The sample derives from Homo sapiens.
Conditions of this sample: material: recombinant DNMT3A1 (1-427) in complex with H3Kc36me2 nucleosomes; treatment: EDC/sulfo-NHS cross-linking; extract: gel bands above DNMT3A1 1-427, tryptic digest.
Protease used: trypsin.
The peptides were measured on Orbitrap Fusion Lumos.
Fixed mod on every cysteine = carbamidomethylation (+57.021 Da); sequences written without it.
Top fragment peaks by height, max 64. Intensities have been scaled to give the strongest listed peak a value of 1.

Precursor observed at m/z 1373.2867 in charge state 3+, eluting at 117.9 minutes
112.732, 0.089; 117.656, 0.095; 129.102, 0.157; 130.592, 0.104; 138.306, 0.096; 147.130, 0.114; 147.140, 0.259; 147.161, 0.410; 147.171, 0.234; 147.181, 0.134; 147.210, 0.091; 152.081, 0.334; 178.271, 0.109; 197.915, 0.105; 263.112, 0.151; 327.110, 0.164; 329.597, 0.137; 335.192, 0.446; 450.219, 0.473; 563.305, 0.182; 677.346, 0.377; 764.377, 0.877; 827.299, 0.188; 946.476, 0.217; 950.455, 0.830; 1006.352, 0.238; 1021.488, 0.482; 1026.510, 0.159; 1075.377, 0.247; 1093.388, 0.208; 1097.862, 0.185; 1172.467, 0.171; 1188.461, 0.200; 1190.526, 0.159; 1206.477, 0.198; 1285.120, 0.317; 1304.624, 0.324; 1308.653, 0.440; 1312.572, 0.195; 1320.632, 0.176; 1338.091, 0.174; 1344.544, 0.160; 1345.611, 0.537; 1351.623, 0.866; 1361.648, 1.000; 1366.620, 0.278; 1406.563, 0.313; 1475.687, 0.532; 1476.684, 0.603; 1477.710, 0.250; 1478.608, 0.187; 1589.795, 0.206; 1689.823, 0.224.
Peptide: [Acetyl]-HM[Oxidation]NADTDYSIAEAAFNKGETAMTINGPWAWSNIDTSK at M+2
Confidence: high
Not ruled out: none found
Mods: acetylation on the N-terminus and oxidation on M2 | Calculated monoisotopic mass: 4114.8313 Da | Intensity explained: 59% | Bond coverage: 16 of 36 | Neutral mass: 4116.838 Da (M+2 peak) | Stretches of unproven order: H1-M2, N3-Y8, A11-E12, A13-M22, T23-I24, P27-W28, T35-K37
Annotated peaks: y3+ = 335.19, y4+ = 450.22, y5+ = 563.31, y6+ = 677.35, y7+ = 764.38, y8+ = 950.46, y9+ = 1021.49, y11+ = 1304.62, y12+ = 1361.65, y13+ = 1475.69, y15+ = 1689.82, b2+ = 327.11, b8+ = 1006.35, b9+ = 1093.39, b10+ = 1206.48, b12+ = 1406.56, y1-H2O+ = 129.10, b2-CH4SO+ = 263.11, b9-H2O+ = 1075.38, b10-H2O+ = 1188.46, b24-NH3++ = 1312.57, a1+ = 152.08, p-H2O+++ = 1366.62, y13+ iso1 = 1476.68